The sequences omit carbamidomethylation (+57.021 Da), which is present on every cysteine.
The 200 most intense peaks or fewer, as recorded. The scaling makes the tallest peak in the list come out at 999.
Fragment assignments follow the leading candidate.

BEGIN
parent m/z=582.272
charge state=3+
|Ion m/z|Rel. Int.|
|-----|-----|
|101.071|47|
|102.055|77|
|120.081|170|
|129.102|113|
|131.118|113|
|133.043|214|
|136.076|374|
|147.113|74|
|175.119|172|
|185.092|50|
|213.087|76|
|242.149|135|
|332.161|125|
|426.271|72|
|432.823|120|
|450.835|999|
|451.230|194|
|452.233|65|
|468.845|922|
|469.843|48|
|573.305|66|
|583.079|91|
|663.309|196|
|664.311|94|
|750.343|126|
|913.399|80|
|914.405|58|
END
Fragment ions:
- imm(Q), 101.071
- imm(E), 102.055
- imm(F), 120.081
- imm(C(cam)), 133.043
- imm(Y), 136.076
- y1, 175.119
- b2, 242.149
- y5^2+, 332.161
- b4, 426.271
- y3, 451.230
- y3 isotope, 452.233
- b5, 573.305
- y5, 663.309
- y5 isotope, 664.311
- y6, 750.343
- y7, 913.399
- y7 isotope, 914.405
Match: LQLAM(ox)VCYSPDFER - 0.99
Mods: oxidation on M5
Matched intensity: 47%
Measured neutral mass: 1743.794 Da
Stretches of unproven order: L1-Q2, L3-A4, V6-C7, P10-D11, F12-E13

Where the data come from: The sample was sourced from Rattus norvegicus. Recorded for this sample: method: nanoLC-MS/MS, data-dependent acquisition, label-free. Enzyme used for proteolysis: trypsin.